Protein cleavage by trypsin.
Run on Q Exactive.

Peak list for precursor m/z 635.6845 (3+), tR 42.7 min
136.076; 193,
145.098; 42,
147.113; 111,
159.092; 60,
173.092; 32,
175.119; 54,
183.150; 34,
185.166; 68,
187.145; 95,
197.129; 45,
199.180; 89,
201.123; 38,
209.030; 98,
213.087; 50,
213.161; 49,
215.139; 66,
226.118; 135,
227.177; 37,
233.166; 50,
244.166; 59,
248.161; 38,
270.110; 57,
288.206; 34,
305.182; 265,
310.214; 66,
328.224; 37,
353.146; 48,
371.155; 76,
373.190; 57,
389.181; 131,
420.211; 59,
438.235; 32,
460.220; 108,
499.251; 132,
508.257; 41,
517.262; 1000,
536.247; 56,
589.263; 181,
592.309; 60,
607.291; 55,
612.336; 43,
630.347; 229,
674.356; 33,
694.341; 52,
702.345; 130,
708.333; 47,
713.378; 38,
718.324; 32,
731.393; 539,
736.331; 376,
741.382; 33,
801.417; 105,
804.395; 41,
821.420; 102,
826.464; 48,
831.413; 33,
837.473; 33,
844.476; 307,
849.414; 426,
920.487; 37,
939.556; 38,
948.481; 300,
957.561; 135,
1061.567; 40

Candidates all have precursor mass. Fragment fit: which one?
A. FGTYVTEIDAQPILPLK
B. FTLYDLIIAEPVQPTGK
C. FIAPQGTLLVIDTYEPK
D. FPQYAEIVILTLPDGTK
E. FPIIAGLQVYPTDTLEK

D.

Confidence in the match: 99%
Identified fragments:
147.113: y1
248.161: y2
305.182: y3
420.211: y4
517.262: y5
630.347: y6
731.393: y7
844.476: y8
957.561: y9
373.190: b3
536.247: b4
607.291: b5
736.331: b6
849.414: b7
948.481: b8
1061.567: b9
499.251: y5-H2O
612.336: y6-H2O
713.378: y7-H2O
826.464: y8-H2O
939.556: y9-H2O
718.324: b6-H2O
508.257: a4
708.333: a6
821.420: a7
920.487: a8
185.166: IV-CO internal
187.145: LT-CO internal
197.129: LT-H2O internal
199.180: IL-CO internal
213.087: PD internal
213.161: IV internal
215.139: LT internal
226.118: PQ internal
227.177: IL internal
270.110: PDG internal
310.214: ILT-H2O internal
328.224: ILT internal
371.155: PDGT internal
389.181: PQY internal
460.220: PQYA internal
589.263: PQYAE internal
702.345: PQYAEI internal
136.076: immonium Y